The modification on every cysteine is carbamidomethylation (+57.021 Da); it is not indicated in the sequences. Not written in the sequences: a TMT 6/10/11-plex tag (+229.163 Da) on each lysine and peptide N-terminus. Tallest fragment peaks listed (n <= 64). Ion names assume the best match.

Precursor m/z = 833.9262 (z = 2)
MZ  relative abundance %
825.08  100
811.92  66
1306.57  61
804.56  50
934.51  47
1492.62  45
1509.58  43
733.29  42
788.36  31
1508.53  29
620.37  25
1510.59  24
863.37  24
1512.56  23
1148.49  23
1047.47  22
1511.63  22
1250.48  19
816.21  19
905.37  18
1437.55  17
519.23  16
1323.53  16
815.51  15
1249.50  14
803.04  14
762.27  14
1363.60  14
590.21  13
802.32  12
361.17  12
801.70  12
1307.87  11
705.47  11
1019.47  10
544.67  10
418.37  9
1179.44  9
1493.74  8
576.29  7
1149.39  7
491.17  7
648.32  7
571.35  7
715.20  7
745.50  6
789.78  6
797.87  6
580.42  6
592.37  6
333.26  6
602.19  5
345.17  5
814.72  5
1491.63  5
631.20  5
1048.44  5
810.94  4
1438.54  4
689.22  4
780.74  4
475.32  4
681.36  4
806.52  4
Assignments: 648.32 is y5+; 762.27 is y6+ +N; 863.37 is y7+ +T; 934.51 is y8+ +A; 1047.47 is y9+ +L; 1148.49 is y10+ +T; 1249.50 is y11+ +T; 1306.57 is y12+ +G; 361.17 is b1+ +M; 418.37 is b2+ +G; 519.23 is b3+ +T; 620.37 is b4+ +T; 733.29 is b5+ +L; 804.56 is b6+ +A; 905.37 is b7+ +T; 1019.47 is b8+ +N; 1179.44 is b9+ +C; 1250.48 is b10+ +A; 1363.60 is b11+ +L; 1492.62 is b12+ +E; 631.20 is y5-NH3+; 602.19 is b4-H2O+; 715.20 is b5-H2O+; 333.26 is a1+; 491.17 is a3+; 592.37 is a4+; 705.47 is a5+; 825.08 is p-H2O++; 1048.44 is y9+ isotope; 1149.39 is y10+ isotope; 1493.74 is b12+ isotope
Putative peptide: MGTTLATNCALER [0.99]
Mods: only the fixed ones
Mass error: -0.2 ppm
Bond coverage: 12 of 12
Source protein: 5-oxoprolinase (OXP1, P28273)
Location: 80-92
Organism: Saccharomyces cerevisiae
Neutral mass: 1665.838 Da

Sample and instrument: Species sampled: Saccharomyces cerevisiae. Sample conditions: run type: fraction series; method: TMT 2-plex, multinotch SPS-MS3, Orbitrap Fusion; fraction: fraction 17. Fragment m/z values are accurate only to about 0.5.